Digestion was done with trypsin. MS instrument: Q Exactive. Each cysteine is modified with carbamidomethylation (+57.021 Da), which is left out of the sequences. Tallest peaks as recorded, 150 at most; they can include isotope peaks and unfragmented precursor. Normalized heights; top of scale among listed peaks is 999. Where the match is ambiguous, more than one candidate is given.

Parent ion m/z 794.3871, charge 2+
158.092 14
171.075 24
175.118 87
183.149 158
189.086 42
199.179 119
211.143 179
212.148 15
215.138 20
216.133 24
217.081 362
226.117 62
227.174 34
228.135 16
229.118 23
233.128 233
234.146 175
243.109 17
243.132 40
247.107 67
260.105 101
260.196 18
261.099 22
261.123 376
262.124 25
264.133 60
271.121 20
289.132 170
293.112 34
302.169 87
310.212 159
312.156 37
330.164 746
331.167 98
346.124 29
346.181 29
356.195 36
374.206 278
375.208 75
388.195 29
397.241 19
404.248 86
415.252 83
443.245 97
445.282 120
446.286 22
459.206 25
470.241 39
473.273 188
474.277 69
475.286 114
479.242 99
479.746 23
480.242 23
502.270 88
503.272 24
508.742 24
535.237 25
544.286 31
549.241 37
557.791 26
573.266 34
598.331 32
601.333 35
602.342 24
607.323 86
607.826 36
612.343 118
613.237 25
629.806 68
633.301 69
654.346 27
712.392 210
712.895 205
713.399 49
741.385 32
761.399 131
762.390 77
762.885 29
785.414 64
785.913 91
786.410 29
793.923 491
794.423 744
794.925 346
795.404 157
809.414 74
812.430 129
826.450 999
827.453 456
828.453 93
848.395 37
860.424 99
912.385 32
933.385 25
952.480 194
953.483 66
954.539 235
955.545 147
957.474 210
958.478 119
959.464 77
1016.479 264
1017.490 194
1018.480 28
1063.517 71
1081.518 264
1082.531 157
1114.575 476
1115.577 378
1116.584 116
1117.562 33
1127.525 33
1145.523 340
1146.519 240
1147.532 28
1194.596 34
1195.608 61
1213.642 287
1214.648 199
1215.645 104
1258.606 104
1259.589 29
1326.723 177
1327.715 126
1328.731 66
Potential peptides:
1) TDLIEGM(+15.99)AEHAGISK [99%]
Precursor mass error: -0.9 ppm; Bond coverage: 11 of 14; Precursor neutral mass: 1586.760 Da
Annotated peaks: 189.086 -> a2 | 216.133 -> y2-H2O | 217.081 -> b2 | 234.146 -> y2 | 302.169 -> a3 | 312.156 -> b3-H2O | 330.164 -> b3 | 331.167 -> b3 M+1 | 404.248 -> y4 | 415.252 -> a4 | 443.245 -> b4 | 475.286 -> y5 | 508.742 -> y10^2+ | 573.266 -> y11^2+ | 612.343 -> y6 | 629.806 -> y12^2+ | 741.385 -> y7 | 762.390 -> precursor-CH4SO^2+ | 762.885 -> precursor-CH4SO^2+ M+1 | 812.430 -> y8 | 952.480 -> y10-CH4SO | 953.483 -> y10-CH4SO M+1 | 959.464 -> y9 | 1016.479 -> y10 | 1017.490 -> y10 M+1 | 1081.518 -> y11-CH4SO | 1145.523 -> y11 | 1146.519 -> y11 M+1 | 1147.532 -> y11 M+2 | 1258.606 -> y12